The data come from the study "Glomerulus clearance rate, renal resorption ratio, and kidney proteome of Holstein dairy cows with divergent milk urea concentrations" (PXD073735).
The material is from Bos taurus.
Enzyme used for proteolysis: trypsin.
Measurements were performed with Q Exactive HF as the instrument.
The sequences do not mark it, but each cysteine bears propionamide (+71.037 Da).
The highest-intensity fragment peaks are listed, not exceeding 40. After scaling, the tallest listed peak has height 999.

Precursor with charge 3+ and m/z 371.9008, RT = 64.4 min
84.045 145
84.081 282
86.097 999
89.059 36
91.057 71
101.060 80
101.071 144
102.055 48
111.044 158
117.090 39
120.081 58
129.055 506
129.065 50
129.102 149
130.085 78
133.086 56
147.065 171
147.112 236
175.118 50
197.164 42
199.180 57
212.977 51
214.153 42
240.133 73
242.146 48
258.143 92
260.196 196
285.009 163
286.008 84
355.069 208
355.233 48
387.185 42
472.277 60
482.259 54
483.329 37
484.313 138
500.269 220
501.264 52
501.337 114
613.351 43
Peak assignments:
y1 +K 147.112
y2 +L 260.196
y4 +QI 501.337
b2 +KE 258.143
b3 +E 387.185
b4 +I 500.269
b5 +L 613.351
y1-18 129.102
y1-17 130.085
y4-18 483.329
y4-17 484.313
b2-18 240.133
b4-18 482.259
a4 472.277
int LQ-28 214.153
int LQ 242.146
int ILQ 355.233
imm E-18 84.045
imm K-17 84.081
imm L/I 86.097
imm Q 101.071
imm E 102.055
Likeliest peptide: KEEILQILK, probability 0.99
Mods: none | Elemental formula: C51H92N12O15 | Theoretical neutral mass: 1112.6805 Da | Explained intensity: 63% | Cleavages seen: 6 of 8 | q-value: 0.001 | From protein: Microsomal triglyceride transfer protein large subunit (MTTP, P55156) | Protein's organism: Bos taurus | Precursor neutral mass: 1112.681 Da